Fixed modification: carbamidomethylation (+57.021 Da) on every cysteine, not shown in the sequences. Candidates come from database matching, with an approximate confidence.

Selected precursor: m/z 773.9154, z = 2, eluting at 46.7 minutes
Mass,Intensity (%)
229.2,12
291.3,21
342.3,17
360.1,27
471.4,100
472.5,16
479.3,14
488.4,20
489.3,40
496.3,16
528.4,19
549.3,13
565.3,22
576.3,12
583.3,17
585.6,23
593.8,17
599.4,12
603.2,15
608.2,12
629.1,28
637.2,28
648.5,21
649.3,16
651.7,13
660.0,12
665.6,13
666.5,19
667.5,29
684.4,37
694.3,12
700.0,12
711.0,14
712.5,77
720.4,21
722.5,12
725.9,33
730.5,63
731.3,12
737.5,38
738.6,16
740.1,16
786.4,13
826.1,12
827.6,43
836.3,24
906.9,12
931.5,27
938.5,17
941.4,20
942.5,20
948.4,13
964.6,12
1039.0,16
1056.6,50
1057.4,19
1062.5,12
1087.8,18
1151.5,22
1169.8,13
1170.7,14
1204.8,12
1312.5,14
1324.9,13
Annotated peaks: 471.4 = y4 | 599.4 = y5 | 712.5 = y6 | 827.6 = y7 | 942.5 = y8 | 1056.6 = y9 | 1169.8 = y10 | 585.6 = y10^2+ | 629.1 = y11^2+ | 291.3 = b2 | 720.4 = b6 | 948.4 = b8 | 360.1 = b3-18 | 931.5 = b8-17 | 472.5 = y4 13C
Peptide: [Formyl]-VYSLNDDLKPAKR
Match confidence: moderate, 80%
Measured neutral mass: 1545.816 Da

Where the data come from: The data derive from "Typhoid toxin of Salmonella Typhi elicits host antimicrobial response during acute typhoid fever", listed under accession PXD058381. The biological material was derived from Homo sapiens. The sample: material: blood plasma, immunodepleted of 14 abundant proteins. For digestion, trypsin was used. Instrument and fragmentation method: LTQ Orbitrap Elite, CID. The fragment scans are low resolution (about ±0.5 m/z).